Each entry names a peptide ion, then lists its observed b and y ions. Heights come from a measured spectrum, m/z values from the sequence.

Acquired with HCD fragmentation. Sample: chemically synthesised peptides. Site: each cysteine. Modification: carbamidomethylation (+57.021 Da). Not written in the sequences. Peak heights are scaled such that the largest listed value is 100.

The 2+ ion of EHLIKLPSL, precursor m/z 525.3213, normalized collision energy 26
110.071/3 "immonium H"
132.102/81 "y(1)"
219.134/7 "y(2)"
267.109/100 "b(2)"
316.187/82 "y(3)"
380.193/47 "b(3)"
416.258/10 "b(7)(2+)"
429.271/16 "y(4)"
459.774/28 "b(8)(2+)"
460.800/44 "y(8)(2+)"
493.277/12 "b(4)"
557.366/53 "y(5)"
621.372/4 "b(5)"
670.450/62 "y(6)"
734.456/35 "b(6)"
783.534/81 "y(7)"

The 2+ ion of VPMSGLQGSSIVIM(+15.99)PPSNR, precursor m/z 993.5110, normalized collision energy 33
175.119/7 "y(1)"
197.128/13 "b(2)"
328.169/4 "b(3)"
415.201/7 "b(4)"
472.222/3 "b(5)"
473.247/5 "y(4)"
570.299/100 "y(5)"
585.307/9 "b(6)"
713.365/12 "b(7)"
717.335/24 "y(6)"
770.387/5 "b(8)"
830.419/23 "y(7)"
857.419/2 "b(9)"
929.487/24 "y(8)"
943.977/17 "y(18)(2+)"
1042.571/8 "y(9)"
1057.535/10 "b(11)"
1129.603/12 "y(10)"
1156.603/7 "b(12)"
1216.635/9 "y(11)"
1269.687/2 "b(13)"
1273.657/30 "y(12)"
1401.715/14 "y(13)"
1416.723/5 "b(14)"
1514.800/2 "y(14)"
1571.821/2 "y(15)"

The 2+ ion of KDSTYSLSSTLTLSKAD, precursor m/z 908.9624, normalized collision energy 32
134.045/35 "y(1)"
244.129/35 "b(2)"
331.161/19 "b(3)"
333.177/78 "y(3)"
420.209/100 "y(4)"
533.293/35 "y(5)"
595.272/35 "b(5)"
634.341/41 "y(6)"
642.820/16 "b(12)(2+)"
682.304/22 "b(6)"
795.388/54 "b(7)"
842.444/81 "b(16)(2+)"
848.472/19 "y(8)"
882.420/30 "b(8)"
935.504/14 "y(9)"
969.452/14 "b(9)"
1022.536/49 "y(10)"
1070.500/24 "b(10)"
1135.620/16 "y(11)"
1183.584/41 "b(11)"
1222.652/46 "y(12)"
1284.632/54 "b(12)"
1385.716/30 "y(13)"
1397.716/49 "b(13)"
1484.748/35 "b(14)"
1573.796/14 "y(15)"
1688.823/16 "y(16)"

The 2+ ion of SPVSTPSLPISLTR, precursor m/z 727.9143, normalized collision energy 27
185.092/13 "b(2)"
276.167/1 "y(2)"
284.160/24 "b(3)"
371.193/9 "b(4)"
472.240/12 "b(5)"
476.283/2 "y(4)"
492.298/7 "y(9)(2+)"
542.822/3 "y(10)(2+)"
684.398/4 "y(13)(2+)"
686.420/19 "y(6)"
769.409/2 "b(8)"
799.504/2 "y(7)"
886.536/4 "y(8)"
983.588/100 "y(9)"
1084.636/15 "y(10)"
1171.668/29 "y(11)"
1270.737/5 "y(12)"

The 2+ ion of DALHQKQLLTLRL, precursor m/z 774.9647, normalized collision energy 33
132.102/3 "y(1)"
187.071/14 "b(2)"
288.203/11 "y(2)"
300.155/5 "b(3)"
401.287/9 "y(3)"
437.214/57 "b(4)"
502.335/26 "y(4)"
556.861/3 "y(9)(2+)"
565.273/32 "b(5)"
574.825/1 "b(10)(2+)"
615.419/27 "y(5)"
625.391/100 "y(10)(2+)"
631.367/1 "b(11)(2+)"
681.933/19 "y(11)(2+)"
693.368/8 "b(6)"
709.417/16 "b(12)(2+)"
717.451/25 "y(12)(2+)"
728.503/27 "y(6)"
821.426/5 "b(7)"
856.561/50 "y(7)"
934.510/7 "b(8)"
984.656/77 "y(8)"
1047.595/5 "b(9)"
1112.715/73 "y(9)"
1148.642/2 "b(10)"
1249.774/17 "y(10)"

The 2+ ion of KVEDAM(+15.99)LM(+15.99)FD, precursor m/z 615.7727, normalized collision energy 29
134.045/7 "y(1)"
228.171/10 "b(2)"
281.113/100 "y(2)"
345.660/34 "b(6)(2+)"
357.213/8 "b(3)"
402.202/26 "b(7)(2+)"
428.149/18 "y(3)"
472.240/10 "b(4)"
475.720/38 "b(8)(2+)"
541.233/4 "y(4)"
543.277/14 "b(5)"
549.254/3 "b(9)(2+)"
688.268/1 "y(5)"
690.313/56 "b(6)"
803.397/67 "b(7)"
950.432/66 "b(8)"

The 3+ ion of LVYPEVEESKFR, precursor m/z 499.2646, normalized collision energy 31
175.119/4 "y(1)"
213.160/22 "b(2)"
269.161/2 "y(4)(2+)"
322.187/3 "y(2)"
398.203/1 "y(6)(2+)"
447.738/7 "y(7)(2+)"
450.282/3 "y(3)"
512.259/8 "y(8)(2+)"
537.314/10 "y(4)"
560.785/100 "y(9)(2+)"
642.317/34 "y(10)(2+)"
666.357/11 "y(5)"
795.400/28 "y(6)"
894.468/33 "y(7)"
1023.511/22 "y(8)"
1120.563/9 "y(9)"

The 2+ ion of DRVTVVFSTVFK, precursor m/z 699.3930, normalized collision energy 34
147.113/66 "y(1)"
272.135/4 "b(2)"
294.181/100 "y(2)"
335.698/5 "b(6)(2+)"
393.250/13 "y(3)"
409.232/12 "b(7)(2+)"
452.748/3 "b(8)(2+)"
472.251/2 "b(4)"
503.272/3 "b(9)(2+)"
571.320/13 "b(5)"
581.329/7 "y(5)"
641.880/32 "y(11)(2+)"
670.388/48 "b(6)"
728.398/9 "y(6)"
817.457/19 "b(7)"
827.466/7 "y(7)"
904.489/13 "b(8)"
1005.536/41 "b(9)"
1027.582/4 "y(9)"
1104.605/48 "b(10)"
1251.673/12 "b(11)"

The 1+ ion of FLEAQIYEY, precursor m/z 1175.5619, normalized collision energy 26
261.160/21 "b(2)"
390.202/36 "b(3)"
461.239/34 "b(4)"
474.187/9 "y(3)"
587.271/6 "y(4)"
589.298/100 "b(5)"
702.382/83 "b(6)"
715.330/11 "y(5)"
786.367/4 "y(6)"
865.445/30 "b(7)"
994.488/25 "b(8)"

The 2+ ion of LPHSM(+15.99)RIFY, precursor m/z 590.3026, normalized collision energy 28
182.081/5 "y(1)"
211.144/7 "b(2)"
329.150/3 "y(2)"
348.203/5 "b(3)"
369.689/2 "b(6)(2+)"
426.231/4 "b(7)(2+)"
442.234/5 "y(3)"
485.234/100 "y(7)(2+)"
499.766/16 "b(8)(2+)"
533.761/54 "y(8)(2+)"
582.270/1 "b(5)"
745.370/2 "y(5)"
832.402/19 "y(6)"
851.456/1 "b(7)"
969.461/18 "y(7)"
1066.514/2 "y(8)"

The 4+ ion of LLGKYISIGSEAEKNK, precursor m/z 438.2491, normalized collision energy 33
147.113/28 "y(1)"
195.129/2 "y(3)(2+)"
227.175/31 "b(2)"
261.156/52 "y(2)"
284.197/3 "b(3)"
295.169/19 "y(5)(2+)"
325.842/1 "y(9)(3+)"
359.690/11 "y(6)(2+)"
389.251/44 "y(3)"
403.206/32 "y(7)(2+)"
412.292/7 "b(4)"
431.717/91 "y(8)(2+)"
488.259/24 "y(9)(2+)"
489.600/6 "y(13)(3+)"
508.607/13 "y(14)(3+)"
518.293/36 "y(4)"
531.775/44 "y(10)(2+)"
546.302/7 "y(15)(3+)"
575.355/24 "b(5)"
588.317/19 "y(11)(2+)"
589.330/73 "y(5)"
669.849/22 "y(12)(2+)"
688.439/4 "b(6)"
718.373/27 "y(6)"
733.896/2 "y(13)(2+)"
762.407/7 "y(14)(2+)"
775.471/10 "b(7)"
805.405/24 "y(7)"
862.427/100 "y(8)"
975.511/11 "y(9)"
1062.543/30 "y(10)"
1175.627/2 "y(11)"

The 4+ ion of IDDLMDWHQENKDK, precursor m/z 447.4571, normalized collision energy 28
147.113/10 "y(1)"
229.118/15 "b(2)"
252.642/2 "y(4)(2+)"
262.140/7 "y(2)"
344.145/21 "b(3)"
362.177/5 "y(8)(3+)"
390.235/2 "y(3)"
400.520/1 "y(9)(3+)"
444.200/2 "y(10)(3+)"
449.723/15 "y(7)(2+)"
457.229/2 "b(4)"
481.894/3 "y(11)(3+)"
504.278/3 "y(4)"
520.237/2 "y(12)(3+)"
542.762/31 "y(8)(2+)"
558.579/2 "y(13)(3+)"
600.276/56 "y(9)(2+)"
633.320/4 "y(5)"
665.796/100 "y(10)(2+)"
722.338/37 "y(11)(2+)"
761.379/8 "y(6)"
779.851/4 "y(12)(2+)"
898.438/5 "y(7)"
1199.544/1 "y(9)"